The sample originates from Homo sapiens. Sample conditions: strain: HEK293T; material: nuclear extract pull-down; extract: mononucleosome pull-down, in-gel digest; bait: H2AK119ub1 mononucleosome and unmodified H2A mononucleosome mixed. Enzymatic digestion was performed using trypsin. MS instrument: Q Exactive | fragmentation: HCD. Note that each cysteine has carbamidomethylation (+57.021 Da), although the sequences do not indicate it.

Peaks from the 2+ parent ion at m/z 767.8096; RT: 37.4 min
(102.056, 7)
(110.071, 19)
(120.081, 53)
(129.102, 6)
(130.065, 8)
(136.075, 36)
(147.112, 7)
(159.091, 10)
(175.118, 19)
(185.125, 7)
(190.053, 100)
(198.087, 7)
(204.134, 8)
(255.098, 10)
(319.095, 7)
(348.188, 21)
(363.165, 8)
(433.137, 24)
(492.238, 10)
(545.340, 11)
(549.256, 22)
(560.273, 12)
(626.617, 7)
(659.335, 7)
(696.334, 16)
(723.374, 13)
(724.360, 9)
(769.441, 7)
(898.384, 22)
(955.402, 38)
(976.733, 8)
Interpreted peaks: 147.112 [y1], 204.134 [y2], 348.188 [y4], 492.238 [y6], 549.256 [y7], 696.334 [y8], 898.384 [y10], 955.402 [y11], 190.053 [b1], 319.095 [b2], 433.137 [b4], 129.102 [y1-H2O], 255.098 [b2-CH4SO], 102.056 [Imm-E], 120.081 [Imm-F]
Interpretation: [Acetyl]-M[Oxidation]EGGFGSDFGGSGSGK (99%)
Modified residues: acetylation on the N-terminus and oxidation on M1
Formula: C63H91N17O26S
Calculated monoisotopic mass: 1533.6042 Da
Precursor error: +0.3 ppm
Matched intensity: 65%
Bond coverage: 11 of 15
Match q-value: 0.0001
Taxon: Homo sapiens
Stretches of unproven order: S7-D8, G11-S12, G13-S14